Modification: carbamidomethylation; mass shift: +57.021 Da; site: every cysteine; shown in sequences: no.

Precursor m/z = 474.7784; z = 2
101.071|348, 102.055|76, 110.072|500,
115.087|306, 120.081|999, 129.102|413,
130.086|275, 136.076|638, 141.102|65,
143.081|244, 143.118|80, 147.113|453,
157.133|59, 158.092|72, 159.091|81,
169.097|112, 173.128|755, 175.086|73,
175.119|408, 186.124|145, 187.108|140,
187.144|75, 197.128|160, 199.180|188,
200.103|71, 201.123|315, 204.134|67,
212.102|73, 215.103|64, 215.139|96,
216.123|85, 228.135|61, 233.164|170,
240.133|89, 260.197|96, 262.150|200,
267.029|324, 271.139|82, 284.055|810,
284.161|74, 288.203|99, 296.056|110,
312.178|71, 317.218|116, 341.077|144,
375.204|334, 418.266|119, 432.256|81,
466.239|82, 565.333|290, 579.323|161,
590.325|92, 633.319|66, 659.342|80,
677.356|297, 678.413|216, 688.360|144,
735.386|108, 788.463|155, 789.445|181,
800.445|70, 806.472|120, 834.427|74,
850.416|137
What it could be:
* AAQIFTGLK (almost certain, 99%)
Cleavages seen: 7 of 8 | Taxon: Danio rerio | Neutral mass: 947.542 Da | Residues whose order the peaks leave open: none
Explained peaks: 101.071 imm Q, 115.087 a2, 120.081 imm F, 129.102 y1-H2O, 130.086 y1-NH3, 143.081 b2, 147.113 y1, 201.123 y4-NH3^2, 260.197 y2, 271.139 b3, 317.218 y3, 418.266 y4, 565.333 y5, 678.413 y6, 788.463 y7-H2O, 789.445 y7-NH3, 806.472 y7

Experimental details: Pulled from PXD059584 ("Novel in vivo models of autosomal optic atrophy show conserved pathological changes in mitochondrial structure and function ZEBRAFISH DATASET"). The biological source of the sample is Danio rerio. The study tests how loss of Opa1, the gene behind autosomal optic atrophy, affects mitochondrial proteins in vivo, using zebrafish opa1 crispant larvae. Heads of opa1 crispant and buffer-injected control larvae at about 123 hours post fertilisation were compared by label-free proteomics. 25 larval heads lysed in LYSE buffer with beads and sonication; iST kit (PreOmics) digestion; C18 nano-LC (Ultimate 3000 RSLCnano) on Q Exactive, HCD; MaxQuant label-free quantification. The sample: material: larval heads. The protease used was trypsin. Acquired on Q Exactive. Fragments with a clear isotope pattern were recalculated as singly charged ions.